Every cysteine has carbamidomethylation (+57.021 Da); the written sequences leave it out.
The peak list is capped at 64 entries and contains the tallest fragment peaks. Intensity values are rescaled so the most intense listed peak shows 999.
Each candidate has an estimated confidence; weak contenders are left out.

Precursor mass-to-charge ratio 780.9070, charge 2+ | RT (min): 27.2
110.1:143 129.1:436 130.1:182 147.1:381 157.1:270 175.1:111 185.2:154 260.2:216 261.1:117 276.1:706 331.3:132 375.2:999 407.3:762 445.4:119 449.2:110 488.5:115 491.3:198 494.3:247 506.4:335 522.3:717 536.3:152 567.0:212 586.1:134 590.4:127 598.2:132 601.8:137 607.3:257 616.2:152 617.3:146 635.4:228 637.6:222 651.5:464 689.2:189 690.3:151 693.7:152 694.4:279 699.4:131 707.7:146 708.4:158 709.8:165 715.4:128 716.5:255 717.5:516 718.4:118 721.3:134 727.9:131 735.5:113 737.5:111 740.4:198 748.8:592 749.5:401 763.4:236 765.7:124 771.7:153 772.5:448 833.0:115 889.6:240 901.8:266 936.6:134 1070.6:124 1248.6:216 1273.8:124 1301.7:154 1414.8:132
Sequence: LAEDKDRLECALK
Confidence: 99%
Modifications: only the fixed ones | Error: +1.1 ppm | Matched intensity: 23% | Backbone bonds with an ion: 7 of 12 | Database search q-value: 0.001 | Protein's organism: Toxoplasma gondii | Order not shown by the fragments: L1-A2, E3-D4, K5-D6, R7-E9
Fragment ions:
- y1, 147.1
- y2, 260.2
- y3, 331.3
- y4, 491.3
- y7, 889.6
- y7^2, 445.4
- y9^2, 567.0
- b2, 185.2
- b9, 1070.6
- b11, 1301.7
- b11^2, 651.5
- b12, 1414.8
- y1-H2O, 129.1
- a2, 157.1
- y6-H2O or y12-H2O^2, 715.4
- p-H2O^2, 771.7

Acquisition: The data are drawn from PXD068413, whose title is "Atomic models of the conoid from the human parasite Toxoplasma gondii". Taxonomy: Toxoplasma gondii. Protein digestion was performed with trypsin. The instrument in this experiment was Orbitrap Eclipse. Fragment masses are of low resolution, good to about 0.5 m/z.